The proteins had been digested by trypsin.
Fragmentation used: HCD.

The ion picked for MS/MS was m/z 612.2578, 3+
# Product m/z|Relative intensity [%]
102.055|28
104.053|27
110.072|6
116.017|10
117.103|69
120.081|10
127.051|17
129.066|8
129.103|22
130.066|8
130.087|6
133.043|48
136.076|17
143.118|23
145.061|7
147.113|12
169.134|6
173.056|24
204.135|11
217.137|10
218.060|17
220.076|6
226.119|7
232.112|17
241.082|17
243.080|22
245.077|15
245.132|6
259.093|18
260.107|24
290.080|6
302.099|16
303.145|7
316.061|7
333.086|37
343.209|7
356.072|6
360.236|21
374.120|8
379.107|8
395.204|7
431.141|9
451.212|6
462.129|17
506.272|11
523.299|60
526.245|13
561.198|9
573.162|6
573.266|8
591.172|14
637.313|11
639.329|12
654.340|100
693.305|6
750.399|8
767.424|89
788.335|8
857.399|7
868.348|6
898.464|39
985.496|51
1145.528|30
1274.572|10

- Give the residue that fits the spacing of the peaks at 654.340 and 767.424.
  Here the gap is 113.084, a match for leucine or isoleucine (L/I) with its residue mass of 113.084.

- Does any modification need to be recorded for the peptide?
  Reportable modification: yes; carbamidomethylation on C2 and carbamidomethylation on C7.

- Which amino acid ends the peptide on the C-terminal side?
  Lysine (K)

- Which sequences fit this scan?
  1. VC[Carbamidomethyl]GDEEC[Carbamidomethyl]SMLMYRGK (firm, 99%)

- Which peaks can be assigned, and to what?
  147.113 [y1] | 204.135 [y2] | 360.236 [y3] | 523.299 [y4] | 654.340 [y5] | 767.424 [y6] | 898.464 [y7] | 985.496 [y8] | 1145.528 [y9] | 573.266 [y9++] | 1274.572 [y10] | 788.335 [y13++] | 868.348 [y14++] | 260.107 [b2] | 561.198 [b5] | 129.103 [y1-H2O] | 130.087 [y1-NH3] | 343.209 [y3-NH3] | 506.272 [y4-NH3] | 637.313 [y5-NH3] | 750.399 [y6-NH3] | 693.305 [y11-H2O++] | 232.112 [a2] | 145.061 [internal GD-CO] | 173.056 [internal GD] | 217.137 [internal ML-CO] | 218.060 [internal C[Carbamidomethyl]G] | 241.082 [internal EE-H2O] | 245.077 [internal DE] | 245.132 [internal ML] | 259.093 [internal EE] | 290.080 [internal EC[Carbamidomethyl]] | 302.099 [internal GDE] | 333.086 [internal C[Carbamidomethyl]GD] | 374.120 [internal DEE] | 431.141 [internal GDEE] | 451.212 [internal MYR] | 462.129 [internal C[Carbamidomethyl]GDE] | 102.055 [immonium E] | 104.053 [immonium M] | 133.043 [immonium C(cam)] | 136.076 [immonium Y]

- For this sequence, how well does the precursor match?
  Compared with the calculated m/z (612.2579), the error amounts to -0.1 ppm.

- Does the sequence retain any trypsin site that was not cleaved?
  Total missed: 1 (after R13).

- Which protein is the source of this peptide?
  Transport and Golgi organization protein 1 homolog (Mia3, Q8BI84), residues 37 to 51.